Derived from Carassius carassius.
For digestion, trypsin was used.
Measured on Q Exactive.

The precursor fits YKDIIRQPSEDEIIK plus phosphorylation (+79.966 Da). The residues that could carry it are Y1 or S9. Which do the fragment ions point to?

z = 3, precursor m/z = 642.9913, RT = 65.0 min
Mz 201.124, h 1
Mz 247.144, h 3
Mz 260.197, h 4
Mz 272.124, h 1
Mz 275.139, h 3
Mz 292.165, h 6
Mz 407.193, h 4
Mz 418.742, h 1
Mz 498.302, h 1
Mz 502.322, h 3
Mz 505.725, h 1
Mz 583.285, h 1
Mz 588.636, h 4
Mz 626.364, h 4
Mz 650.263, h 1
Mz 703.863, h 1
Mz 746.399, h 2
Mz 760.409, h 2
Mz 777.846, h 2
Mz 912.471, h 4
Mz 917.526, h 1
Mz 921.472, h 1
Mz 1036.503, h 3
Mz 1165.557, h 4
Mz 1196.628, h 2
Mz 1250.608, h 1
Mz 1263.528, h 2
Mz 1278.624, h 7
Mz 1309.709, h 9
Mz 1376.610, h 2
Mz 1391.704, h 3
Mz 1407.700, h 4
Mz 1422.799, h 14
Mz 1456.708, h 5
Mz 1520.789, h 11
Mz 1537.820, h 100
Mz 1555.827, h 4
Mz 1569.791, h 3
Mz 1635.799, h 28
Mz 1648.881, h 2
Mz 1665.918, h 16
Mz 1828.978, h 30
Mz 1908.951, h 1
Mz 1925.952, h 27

Putting the modification on S9 matches b2 at 292.165, y12 at 1520.789 and y13 at 1635.799; putting it on Y1 does not. Site: S9. Peptide: YKDIIRQPS[Phospho]EDEIIK.

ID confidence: very strong
Annotation:
y2: 260.20
b2-NH3: 275.14
b2: 292.17
b3: 407.19
int(DIIR): 498.30
y4: 502.32
y8++: 505.73
y14+++: 588.64
y6: 746.40
b12++: 777.85
y8-H3PO4: 912.47
b7: 917.53
y10-H3PO4: 1196.63
y11-H3PO4: 1309.71
y11: 1407.70
y12-H3PO4: 1422.80
b12-H3PO4: 1456.71
y12: 1520.79
y13-H3PO4: 1537.82
b13-H3PO4: 1569.79
y13: 1635.80
y14-H3PO4: 1665.92